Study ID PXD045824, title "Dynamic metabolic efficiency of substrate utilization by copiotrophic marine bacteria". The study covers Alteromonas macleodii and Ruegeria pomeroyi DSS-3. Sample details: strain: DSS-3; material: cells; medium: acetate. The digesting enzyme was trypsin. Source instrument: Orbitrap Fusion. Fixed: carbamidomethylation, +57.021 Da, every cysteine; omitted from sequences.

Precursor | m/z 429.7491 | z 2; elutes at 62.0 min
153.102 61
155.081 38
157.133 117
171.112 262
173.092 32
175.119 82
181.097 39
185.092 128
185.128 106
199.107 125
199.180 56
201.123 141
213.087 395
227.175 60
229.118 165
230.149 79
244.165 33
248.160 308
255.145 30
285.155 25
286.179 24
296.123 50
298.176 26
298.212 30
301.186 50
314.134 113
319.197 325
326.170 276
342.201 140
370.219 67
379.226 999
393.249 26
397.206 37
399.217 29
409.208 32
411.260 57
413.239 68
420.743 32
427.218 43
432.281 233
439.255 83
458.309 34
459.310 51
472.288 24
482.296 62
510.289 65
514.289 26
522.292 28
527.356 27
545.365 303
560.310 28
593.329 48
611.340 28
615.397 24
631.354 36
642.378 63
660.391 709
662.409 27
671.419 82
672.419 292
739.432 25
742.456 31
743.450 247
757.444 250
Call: TPDLLATK, 99%
PTMs: none
Elemental formula: C38H67N9O13
Calculated monoisotopic mass: 857.4858 Da
Bond coverage: 6 of 7
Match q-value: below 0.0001
From protein: Succinate-semialdehyde dehydrogenase (gabD-2, Q5LN84)
Protein positions: 26-33
Taxon: Ruegeria pomeroyi
Residues the ladder does not order: T7-K8
Peak labels:
- y2+, 248.160
- y3+, 319.197
- y4+, 432.281
- y5+, 545.365
- y6+, 660.391
- y7+, 757.444
- y7++, 379.226
- b2+, 199.107
- b3+, 314.134
- b4+, 427.218
- b6+, 611.340
- y2-H2O+, 230.149
- y3-H2O+, 301.186
- y5-H2O+, 527.356
- y6-H2O+, 642.378
- y7-H2O+, 739.432
- y7-H2O++, 370.219
- b2-H2O+, 181.097
- b3-H2O+, 296.123
- b4-H2O+, 409.208
- b5-H2O+, 522.292
- b6-H2O+, 593.329
- a2+, 171.112
- parent-H2O++, 420.743
- int(AT-H2O), 155.081
- int(LA-CO), 157.133
- int(AT), 173.092
- int(PD-CO), 185.092
- int(LA), 185.128
- int(LL-CO), 199.180
- int(DL-CO), 201.123
- int(PD), 213.087
- int(LL), 227.175
- int(DL), 229.118
- int(LLA), 298.212
- int(PDL), 326.170
- int(DLL), 342.201
- int(DLLA), 413.239
- int(PDLL), 439.255
- int(PDLLA), 510.289